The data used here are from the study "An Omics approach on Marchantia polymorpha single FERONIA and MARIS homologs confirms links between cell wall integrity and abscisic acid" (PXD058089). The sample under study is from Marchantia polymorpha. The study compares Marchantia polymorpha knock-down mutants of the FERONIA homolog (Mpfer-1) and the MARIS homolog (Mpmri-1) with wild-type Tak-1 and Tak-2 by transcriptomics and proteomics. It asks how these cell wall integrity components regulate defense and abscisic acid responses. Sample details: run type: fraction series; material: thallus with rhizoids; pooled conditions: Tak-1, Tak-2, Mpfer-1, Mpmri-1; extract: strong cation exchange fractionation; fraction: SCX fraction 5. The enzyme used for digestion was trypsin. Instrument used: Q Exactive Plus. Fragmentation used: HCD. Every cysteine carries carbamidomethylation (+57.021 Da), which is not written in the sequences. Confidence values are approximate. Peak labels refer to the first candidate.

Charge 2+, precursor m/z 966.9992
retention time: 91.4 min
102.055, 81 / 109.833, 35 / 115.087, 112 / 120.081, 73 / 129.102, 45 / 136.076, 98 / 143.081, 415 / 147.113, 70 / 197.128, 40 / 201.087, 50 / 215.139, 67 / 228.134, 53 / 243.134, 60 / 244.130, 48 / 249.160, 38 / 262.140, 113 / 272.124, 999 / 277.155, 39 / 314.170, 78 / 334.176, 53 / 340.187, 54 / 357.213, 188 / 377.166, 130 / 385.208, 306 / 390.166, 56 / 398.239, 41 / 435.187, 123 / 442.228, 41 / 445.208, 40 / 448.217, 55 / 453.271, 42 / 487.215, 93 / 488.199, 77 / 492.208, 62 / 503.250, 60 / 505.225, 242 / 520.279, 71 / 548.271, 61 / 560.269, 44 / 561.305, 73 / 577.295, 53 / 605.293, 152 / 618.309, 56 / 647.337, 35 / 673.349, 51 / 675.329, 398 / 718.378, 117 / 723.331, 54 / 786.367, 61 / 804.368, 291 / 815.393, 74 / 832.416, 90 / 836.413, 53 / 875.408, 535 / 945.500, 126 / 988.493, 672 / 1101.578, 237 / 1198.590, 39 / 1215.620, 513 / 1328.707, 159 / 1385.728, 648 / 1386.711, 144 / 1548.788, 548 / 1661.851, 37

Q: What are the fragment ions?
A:
147.113 y1 +K
262.140 y2 +D
377.166 y3 +D
505.225 y4 +Q
618.309 y5 +I
675.329 y6 +G
804.368 y7 +E
875.408 y8 +A
988.493 y9 +L
1101.578 y10 +I
1215.620 y11 +N
1328.707 y12 +L
1385.728 y13 +G
1548.788 y14 +Y
143.081 b2 +AA
272.124 b3 +E
385.208 b4 +I
548.271 b5 +Y
605.293 b6 +G
718.378 b7 +L
832.416 b8 +N
945.500 b9 +I
129.102 y1-18
487.215 y4-18
488.199 y4-17
786.367 y7-18
1198.590 y11-17
815.393 b8-17
115.087 a2
244.130 a3
357.213 a4
520.279 a5
577.295 a6
201.087 internal-AE
215.139 internal-EI-28
228.134 internal-LN
243.134 internal-EI
249.160 internal-IY-28
277.155 internal-IY
314.170 internal-AEI
334.176 internal-IYG
398.239 internal-GLNI
448.217 internal-YGLN
102.055 imm. E
136.076 imm. Y

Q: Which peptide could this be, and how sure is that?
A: AAEIYGLNILAEGIQDDK
ID confidence: 0.99
Could also be: none close

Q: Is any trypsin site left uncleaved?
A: None were missed.

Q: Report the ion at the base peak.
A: m/z 272.124 is labelled b3, which refers to the first 3 residues (AAE), charge 1+.